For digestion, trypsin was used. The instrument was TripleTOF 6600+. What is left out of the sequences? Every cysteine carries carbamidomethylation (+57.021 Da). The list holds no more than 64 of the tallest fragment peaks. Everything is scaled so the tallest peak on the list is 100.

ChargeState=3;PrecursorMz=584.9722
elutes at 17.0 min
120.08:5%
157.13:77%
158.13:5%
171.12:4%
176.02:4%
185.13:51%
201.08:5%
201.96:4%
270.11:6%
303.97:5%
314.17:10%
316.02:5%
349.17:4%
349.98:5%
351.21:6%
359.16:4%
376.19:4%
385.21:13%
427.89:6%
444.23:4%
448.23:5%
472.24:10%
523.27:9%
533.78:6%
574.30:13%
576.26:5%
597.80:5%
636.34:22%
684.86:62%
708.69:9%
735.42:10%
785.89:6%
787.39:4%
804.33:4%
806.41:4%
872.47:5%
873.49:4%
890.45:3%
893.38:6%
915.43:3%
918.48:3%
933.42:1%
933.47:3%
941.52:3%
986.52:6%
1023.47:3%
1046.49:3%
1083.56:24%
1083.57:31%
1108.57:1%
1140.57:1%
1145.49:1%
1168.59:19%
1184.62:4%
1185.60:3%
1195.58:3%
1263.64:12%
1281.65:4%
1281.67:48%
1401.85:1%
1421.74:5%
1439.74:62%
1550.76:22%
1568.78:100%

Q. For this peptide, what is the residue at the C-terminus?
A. It is arginine (R).

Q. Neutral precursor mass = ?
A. 1751.895 Da, which is the difference m/z − 1.00728 multiplied by 3.

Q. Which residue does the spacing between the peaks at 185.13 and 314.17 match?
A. The gap comes to 129.04. The residue that fits is glutamate (E), residue mass 129.04.

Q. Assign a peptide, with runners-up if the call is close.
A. {"AIEASPTPNHVLFSNR": "almost certain"}

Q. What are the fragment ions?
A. 157.13 [a2], 185.13 [b2], 314.17 [b3], 376.19 [y3], 385.21 [b4], 472.24 [b5], 523.27 [y4], 533.78 [y9-NH3++], 636.34 [y5], 684.86 [y12++], 735.42 [y6], 872.47 [y7], 986.52 [y8], 1083.57 [y9], 1184.62 [y10], 1281.67 [y11], 1439.74 [y13], 1550.76 [y14-H2O], 1568.78 [y14]

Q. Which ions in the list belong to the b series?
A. b2, b3, b4 and b5.

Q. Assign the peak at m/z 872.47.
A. The peak at m/z 872.47 is y7: the last 7 residues (HVLFSNR), charge 1+.